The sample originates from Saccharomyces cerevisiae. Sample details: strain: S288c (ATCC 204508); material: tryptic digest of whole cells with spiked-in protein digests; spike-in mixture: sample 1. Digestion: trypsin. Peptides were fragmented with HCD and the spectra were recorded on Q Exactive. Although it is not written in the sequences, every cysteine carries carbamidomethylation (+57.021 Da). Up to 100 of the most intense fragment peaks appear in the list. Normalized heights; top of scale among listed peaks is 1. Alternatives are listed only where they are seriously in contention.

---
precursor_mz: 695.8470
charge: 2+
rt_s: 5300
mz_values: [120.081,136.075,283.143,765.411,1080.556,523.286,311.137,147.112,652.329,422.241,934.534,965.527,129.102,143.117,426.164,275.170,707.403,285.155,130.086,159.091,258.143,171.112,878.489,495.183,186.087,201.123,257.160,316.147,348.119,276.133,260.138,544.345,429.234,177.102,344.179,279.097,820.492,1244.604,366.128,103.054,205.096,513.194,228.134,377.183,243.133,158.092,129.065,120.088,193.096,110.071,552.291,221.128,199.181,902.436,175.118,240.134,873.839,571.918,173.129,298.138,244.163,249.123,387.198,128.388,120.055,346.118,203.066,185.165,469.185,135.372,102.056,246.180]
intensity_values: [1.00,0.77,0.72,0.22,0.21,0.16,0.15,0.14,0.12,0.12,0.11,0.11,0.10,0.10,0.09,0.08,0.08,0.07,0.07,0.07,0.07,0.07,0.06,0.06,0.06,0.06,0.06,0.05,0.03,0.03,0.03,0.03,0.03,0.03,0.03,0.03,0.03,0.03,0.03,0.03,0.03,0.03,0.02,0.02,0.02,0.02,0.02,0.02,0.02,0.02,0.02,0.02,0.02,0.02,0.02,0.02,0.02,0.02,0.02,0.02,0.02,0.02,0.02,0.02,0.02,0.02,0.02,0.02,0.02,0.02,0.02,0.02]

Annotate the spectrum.
147.112: y1 +K
275.170: y2 +Q
422.241: y3 +F
523.286: y4 +T
652.329: y5 +E
765.411: y6 +L
878.489: y7 +I
965.527: y8 +S
1080.556: y9 +D
311.137: b2 +FY
426.164: b3 +D
513.194: b4 +S
129.102: y1-H2O
130.086: y1-NH3
257.160: y2-H2O
258.143: y2-NH3
495.183: b4-H2O
283.143: a2
173.129: int SI-CO
201.123: int SI
203.066: int DS
221.128: int TF-CO
243.133: int LE
249.123: int TF
276.133: int FQ
279.097: int YD
298.138: int DSI-H2O
316.147: int DSI
344.179: int LET
348.119: int YDS-H2O
366.128: int YDS
377.183: int TFQ
429.234: int DSIL
102.056: imm. E
120.081: imm. F
136.075: imm. Y

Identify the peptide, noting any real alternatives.
1. FYDSILETFQK: 0.99

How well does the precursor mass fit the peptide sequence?
The calculated m/z equals 695.8481; accordingly, the error equals -1.6 ppm.